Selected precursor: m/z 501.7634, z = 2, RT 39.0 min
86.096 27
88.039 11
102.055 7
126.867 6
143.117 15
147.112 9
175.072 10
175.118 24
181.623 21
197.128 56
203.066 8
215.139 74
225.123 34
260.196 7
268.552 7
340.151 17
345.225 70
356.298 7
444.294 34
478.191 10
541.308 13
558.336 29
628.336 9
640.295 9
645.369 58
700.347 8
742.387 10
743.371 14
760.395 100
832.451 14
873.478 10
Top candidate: ELDSNVGLR (very high)
Modified residues: none
Error: -1.9 ppm
Matched intensity: 78%
Backbone bonds with an ion: 7 of 8
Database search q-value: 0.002
Ion assignments: y_1 175.118, y_3 345.225, y_4 444.294, y_5 558.336, y_6 645.369, y_7 760.395, y_8 873.478, y_5-17 541.308, y_6-17 628.336, y_7-18 742.387, y_7-17 743.371, b_2-18 225.123, b_3-18 340.151, b_6-18 640.295, a_1 102.055, a_2 215.139, internal DS-28 175.072, internal DS 203.066, L/I immonium 86.096, D immonium 88.039

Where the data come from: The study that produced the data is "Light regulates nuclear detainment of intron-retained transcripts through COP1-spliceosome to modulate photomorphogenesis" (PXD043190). Origin (species): Arabidopsis thaliana. Recorded for this sample: genotype: DCS1 overexpression (YFP tag); treatment: immunoprecipitation bait DCS1 (YFP tag). Proteins were cut into peptides with trypsin. Instrument used: Orbitrap Fusion. Fragmentation used: HCD.